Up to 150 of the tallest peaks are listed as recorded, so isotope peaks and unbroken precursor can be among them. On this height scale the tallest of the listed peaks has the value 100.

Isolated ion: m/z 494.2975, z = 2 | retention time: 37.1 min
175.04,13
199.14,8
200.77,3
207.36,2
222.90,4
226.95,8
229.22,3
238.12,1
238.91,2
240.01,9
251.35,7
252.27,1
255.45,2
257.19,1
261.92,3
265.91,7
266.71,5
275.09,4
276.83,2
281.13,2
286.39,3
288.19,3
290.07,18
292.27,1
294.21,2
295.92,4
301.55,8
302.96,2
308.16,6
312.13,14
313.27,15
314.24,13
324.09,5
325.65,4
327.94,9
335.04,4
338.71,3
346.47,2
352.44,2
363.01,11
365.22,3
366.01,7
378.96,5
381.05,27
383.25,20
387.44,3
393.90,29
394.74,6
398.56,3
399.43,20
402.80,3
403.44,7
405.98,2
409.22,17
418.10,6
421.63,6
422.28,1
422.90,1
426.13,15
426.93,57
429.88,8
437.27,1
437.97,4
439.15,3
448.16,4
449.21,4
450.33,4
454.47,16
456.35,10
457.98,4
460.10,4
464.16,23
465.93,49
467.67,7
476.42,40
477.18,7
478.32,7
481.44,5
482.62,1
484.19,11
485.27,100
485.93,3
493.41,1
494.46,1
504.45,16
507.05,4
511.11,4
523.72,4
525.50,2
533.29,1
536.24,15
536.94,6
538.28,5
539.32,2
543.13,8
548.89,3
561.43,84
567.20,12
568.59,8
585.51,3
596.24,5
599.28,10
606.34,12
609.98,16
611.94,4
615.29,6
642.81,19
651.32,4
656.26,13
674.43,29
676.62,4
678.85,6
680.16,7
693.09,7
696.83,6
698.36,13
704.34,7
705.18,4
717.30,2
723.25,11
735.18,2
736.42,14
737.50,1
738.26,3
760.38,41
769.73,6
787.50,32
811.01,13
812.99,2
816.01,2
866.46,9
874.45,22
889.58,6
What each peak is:
175.04,y1 +R
290.07,y2 +D
504.45,y4 +TL
561.43,y5 +G
674.43,y6 +L
787.50,y7 +L
874.45,y8 +S
484.19,b5
585.51,b6 +T
698.36,b7 +L
409.22,b4-H2O
485.27,p-H2O++
Putative peptide: LSLLGTLDR
Confidence: confident, 99%
Modifications: none
Monoisotopic mass: 986.5760 Da
Mass error: +4.5 ppm
Explained intensity: 28%
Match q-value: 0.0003
Protein match: DNA mismatch repair protein MutS (mutS, B2UMX9)
Protein positions: 269-277
Species: Akkermansia muciniphila
Observed mass: 986.580 Da

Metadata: organism=Akkermansia muciniphila ATCC BAA-835. Sample conditions: strain: Muc T (ATCC BAA-835); material: cells; genotype: wild type; medium: basal medium with 0.5% purified mucin; time: 15 h. The proteins were cleaved with trypsin. Instrument: LTQ Orbitrap; fragmentation: CID. Expect fragment mass errors of up to 0.5 m/z.